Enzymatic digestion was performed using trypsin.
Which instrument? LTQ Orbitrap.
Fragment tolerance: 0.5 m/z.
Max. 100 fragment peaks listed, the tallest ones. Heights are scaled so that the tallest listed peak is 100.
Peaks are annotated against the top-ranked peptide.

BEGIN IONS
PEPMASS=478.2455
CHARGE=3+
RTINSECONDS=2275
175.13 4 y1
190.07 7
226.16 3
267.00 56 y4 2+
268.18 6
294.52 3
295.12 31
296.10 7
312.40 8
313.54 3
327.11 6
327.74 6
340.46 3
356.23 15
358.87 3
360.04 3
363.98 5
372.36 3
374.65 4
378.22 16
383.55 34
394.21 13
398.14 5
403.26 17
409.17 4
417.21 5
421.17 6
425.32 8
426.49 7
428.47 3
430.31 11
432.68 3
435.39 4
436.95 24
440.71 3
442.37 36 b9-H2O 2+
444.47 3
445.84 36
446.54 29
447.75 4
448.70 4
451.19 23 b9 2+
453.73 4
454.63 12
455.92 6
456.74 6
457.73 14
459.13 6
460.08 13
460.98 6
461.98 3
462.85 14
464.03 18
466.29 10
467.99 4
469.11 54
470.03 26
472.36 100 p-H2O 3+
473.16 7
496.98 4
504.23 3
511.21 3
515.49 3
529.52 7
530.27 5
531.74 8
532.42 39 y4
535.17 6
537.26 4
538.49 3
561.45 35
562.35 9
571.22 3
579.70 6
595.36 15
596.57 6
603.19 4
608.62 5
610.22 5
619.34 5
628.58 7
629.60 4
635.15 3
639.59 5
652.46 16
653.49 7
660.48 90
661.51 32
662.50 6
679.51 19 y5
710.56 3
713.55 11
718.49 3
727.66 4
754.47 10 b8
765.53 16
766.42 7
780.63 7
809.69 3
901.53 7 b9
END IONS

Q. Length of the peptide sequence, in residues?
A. The peptide has 13 residues.

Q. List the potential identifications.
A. PVLGGNDTFPYPR
Confidence: confident
Competing matches: none in contention

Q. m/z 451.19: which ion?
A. m/z 451.19 is identified as b9 2+, representing the first 9 residues (PVLGGNDTF), charge 2+.